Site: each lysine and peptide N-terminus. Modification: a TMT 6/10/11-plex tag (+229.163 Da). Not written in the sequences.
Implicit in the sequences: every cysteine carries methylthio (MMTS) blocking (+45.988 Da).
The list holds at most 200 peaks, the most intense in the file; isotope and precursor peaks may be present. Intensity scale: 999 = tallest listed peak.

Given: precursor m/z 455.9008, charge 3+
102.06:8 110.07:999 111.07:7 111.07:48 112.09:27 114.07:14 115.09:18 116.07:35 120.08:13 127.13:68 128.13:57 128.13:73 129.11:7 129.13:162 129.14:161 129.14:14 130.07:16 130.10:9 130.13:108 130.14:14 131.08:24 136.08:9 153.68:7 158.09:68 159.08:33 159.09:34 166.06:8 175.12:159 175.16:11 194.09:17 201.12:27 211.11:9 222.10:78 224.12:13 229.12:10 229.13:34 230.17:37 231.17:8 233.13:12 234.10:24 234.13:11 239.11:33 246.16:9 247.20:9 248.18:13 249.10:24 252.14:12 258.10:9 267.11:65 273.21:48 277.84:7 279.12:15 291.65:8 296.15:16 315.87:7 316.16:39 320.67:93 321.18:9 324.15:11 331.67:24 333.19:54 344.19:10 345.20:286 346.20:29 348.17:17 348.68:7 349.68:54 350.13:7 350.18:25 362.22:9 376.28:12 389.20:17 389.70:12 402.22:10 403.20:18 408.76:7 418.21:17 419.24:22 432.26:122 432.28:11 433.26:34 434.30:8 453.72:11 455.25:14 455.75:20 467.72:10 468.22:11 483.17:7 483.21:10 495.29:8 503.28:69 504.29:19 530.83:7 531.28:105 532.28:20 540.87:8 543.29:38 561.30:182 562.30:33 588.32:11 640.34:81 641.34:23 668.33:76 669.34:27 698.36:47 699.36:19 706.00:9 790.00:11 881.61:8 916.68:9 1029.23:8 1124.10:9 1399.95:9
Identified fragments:
ion	m/z
imm E	102.06
imm H	110.07
imm H isotope	111.07
imm R-17	112.09
tag reporter	127.13
tag reporter	128.13
tag reporter	128.13
imm R	129.11
tag reporter	129.13
tag reporter	129.14
tag reporter	129.14
tag reporter	130.13
tag reporter	130.14
int. SA-28	131.08
y1-17	158.09
int. SA	159.08
imm W	159.09
y1	175.12
int. EV-28	201.12
int. EV-18	211.11
int. EV	229.12
y2-17	229.13
tag ion	230.17
tag ion isotope	231.17
int. HE-28	239.11
y2	246.16
int. HE-18	249.10
int. HE	267.11
int. WH-28	296.15
y3-17	316.16
int. WH	324.15
y3	333.19
b1	345.20
b1 isotope	346.20
y6^2	349.68
y6^2 isotope	350.18
b4^2	403.20
y7^2	418.21
y4	432.26
y4 isotope	433.26
b5^2	467.72
b5^2 isotope	468.22
a2	503.28
a2 isotope	504.29
b2	531.28
b2 isotope	532.28
y5-18	543.29
y5	561.30
y5 isotope	562.30
a3	640.34
a3 isotope	641.34
b3	668.33
b3 isotope	669.34
y6	698.36
y6 isotope	699.36
Hits:
- DWHHEVSAR	0.99
Monoisotopic mass: 1364.6788 Da | Explained intensity: 81% | Bonds covered: 8 of 8 | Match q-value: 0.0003 | Source protein: PDZ and LIM domain 5 (PDLIM5, A0A5F9D4K6) | Protein positions: 221-229

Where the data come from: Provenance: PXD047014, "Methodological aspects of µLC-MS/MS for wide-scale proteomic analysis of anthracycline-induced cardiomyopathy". Material from Oryctolagus cuniculus was analysed. Recorded for this sample: strain: New Zealand White; material: left ventricular myocardium; tmt channels: daunorubicin-treated and saline control, 3 animals each. Digested with trypsin. Measured on Q Exactive (HCD).